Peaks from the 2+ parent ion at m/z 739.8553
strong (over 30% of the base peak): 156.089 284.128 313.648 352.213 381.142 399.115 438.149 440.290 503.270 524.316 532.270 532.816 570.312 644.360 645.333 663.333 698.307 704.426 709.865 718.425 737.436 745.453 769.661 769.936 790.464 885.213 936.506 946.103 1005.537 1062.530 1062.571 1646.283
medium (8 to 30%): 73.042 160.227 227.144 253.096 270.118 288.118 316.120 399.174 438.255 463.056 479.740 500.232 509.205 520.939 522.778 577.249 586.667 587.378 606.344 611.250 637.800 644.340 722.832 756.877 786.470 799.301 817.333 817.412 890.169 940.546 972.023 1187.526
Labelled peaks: 1062.53 y11 | 288.12 b3 | 637.80 y13-H2O^2 | 644.34 y7 | 817.33 b8-H2O
Potential peptides:
1) EGTEGPYTGNGGALR (60%)
Precursor neutral mass: 1477.696 Da

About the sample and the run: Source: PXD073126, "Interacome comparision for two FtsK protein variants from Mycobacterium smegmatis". Species of origin: Mycolicibacterium smegmatis MKD8. Sample details: material: cell lysate; genotype: N-terminally truncated FtsK-HaloTag (sFtsK-HT); time: exponential phase (OD600 about 0.8); extract: HaloTag affinity pull-down, on-bead tryptic digest. For digestion, trypsin was used. Acquisition was done on Synapt XS.